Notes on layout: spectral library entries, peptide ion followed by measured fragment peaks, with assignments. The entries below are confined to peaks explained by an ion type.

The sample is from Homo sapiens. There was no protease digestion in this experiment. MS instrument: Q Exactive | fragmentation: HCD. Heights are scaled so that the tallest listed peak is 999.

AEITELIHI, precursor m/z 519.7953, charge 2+
74.06 26 immonium T
84.04 33 immonium E-H2O
86.10 999 immonium L/I
102.06 120 immonium E
110.07 94 immonium H
132.10 138 y1
173.09 484 a2
187.14 55 internal-IT-CO
197.13 31 internal-IT-H2O
201.09 668 b2
215.14 149 internal-IT
231.10 30 internal-TE
243.13 95 internal-EI
251.15 58 y2-H2O
269.16 486 y2
314.17 40 b3
326.17 30 internal-EIT-H2O
344.18 68 internal-EIT
363.21 27 y6++
364.23 30 y3-H2O
382.25 103 y3
457.26 80 internal-ITEL
495.33 79 y4
606.36 30 y5-H2O
624.37 143 y5
707.41 95 y6-H2O
725.42 430 y6
820.49 31 y7-H2O
838.50 211 y7
Confidence: 99%

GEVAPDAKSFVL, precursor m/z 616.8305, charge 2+
86.10 298 immonium L/I
102.06 50 immonium E
120.08 283 immonium F
132.10 299 y1
143.12 45 internal-VA-CO
159.08 186 a2
171.11 80 internal-VA
187.07 598 b2
200.14 47 internal-AK
213.09 80 internal-PD
229.12 40 internal-EV
231.17 120 y2
235.11 36 internal-SF
258.14 179 a3
284.12 138 internal-APD
286.14 999 b3
329.18 117 a4
357.18 195 b4
412.22 215 internal-PDAK
438.75 433 y8++
474.26 53 y9++
499.25 76 internal-PDAKS
593.36 54 y5
646.32 146 internal-PDAKSF
664.41 99 y6
779.43 52 y7
858.47 40 y8-H2O
876.48 705 y8
947.52 180 y9
984.47 50 b10-H2O
1002.49 171 b10
1101.55 61 b11
Confidence: 99%

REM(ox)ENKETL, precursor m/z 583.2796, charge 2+
84.04 87 immonium E-H2O
84.08 264 immonium K-NH3
86.10 168 immonium L/I
102.06 127 immonium E
132.10 208 y1
215.14 109 y2-H2O
233.15 523 y2
394.18 141 b6-NH3++
402.69 79 b6++
458.20 433 b7-H2O++
467.21 647 b7++
508.72 183 b8-H2O++
517.73 450 b8++
551.28 999 parent-CH4SO++
562.22 138 b4
574.27 486 parent-H2O++
574.76 354 parent-NH3++
676.27 279 b5
740.37 190 b6-CH4SO
804.36 253 b6
869.41 141 b7-CH4SO
933.41 284 b7
Confidence: 99%

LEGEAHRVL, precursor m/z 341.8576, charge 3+
72.08 487 immonium V
84.04 57 immonium E-H2O
86.10 999 immonium L/I
102.06 96 immonium E
110.07 47 immonium H
132.10 105 y1
159.08 44 internal-EG-CO
169.06 20 internal-EG-H2O
187.07 55 internal-EG
215.14 101 a2
243.13 23 b2
262.67 66 y4++
298.19 95 y5++
353.70 25 y6-H2O++
387.27 83 y3
391.22 139 y7++
437.73 21 b8-H2O++
446.74 243 b8++
455.74 92 y8++
524.33 105 y4
595.37 92 y5
Confidence: 99%